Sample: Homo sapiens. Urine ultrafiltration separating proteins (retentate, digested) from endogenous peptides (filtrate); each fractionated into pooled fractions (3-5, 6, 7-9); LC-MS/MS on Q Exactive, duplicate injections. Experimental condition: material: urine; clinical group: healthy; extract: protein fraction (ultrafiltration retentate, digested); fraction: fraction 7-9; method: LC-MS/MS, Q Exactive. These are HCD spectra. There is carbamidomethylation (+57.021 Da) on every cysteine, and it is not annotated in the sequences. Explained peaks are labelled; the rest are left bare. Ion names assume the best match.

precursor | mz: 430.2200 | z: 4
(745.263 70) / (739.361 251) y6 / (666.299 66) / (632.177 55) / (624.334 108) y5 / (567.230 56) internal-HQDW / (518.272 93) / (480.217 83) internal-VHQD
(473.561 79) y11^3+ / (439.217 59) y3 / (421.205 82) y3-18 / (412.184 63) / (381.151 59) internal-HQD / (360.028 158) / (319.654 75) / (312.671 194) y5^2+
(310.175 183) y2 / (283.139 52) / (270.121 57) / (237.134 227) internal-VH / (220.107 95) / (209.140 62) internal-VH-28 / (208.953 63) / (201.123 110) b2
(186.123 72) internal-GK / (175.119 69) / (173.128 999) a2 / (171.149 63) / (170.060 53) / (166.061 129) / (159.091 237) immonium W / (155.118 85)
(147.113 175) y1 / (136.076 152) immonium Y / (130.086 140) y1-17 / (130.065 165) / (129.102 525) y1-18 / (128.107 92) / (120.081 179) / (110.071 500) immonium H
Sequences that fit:
  TVVHQDWLN(deam)GKEYK (0.99)
Modifications: deamidation on N9
Elemental formula: C78H116N20O24
Theoretical neutral mass: 1716.8471 Da
Precursor error: +2.2 ppm
Protein: Immunoglobulin heavy constant gamma 2 (IGHG2, P01859)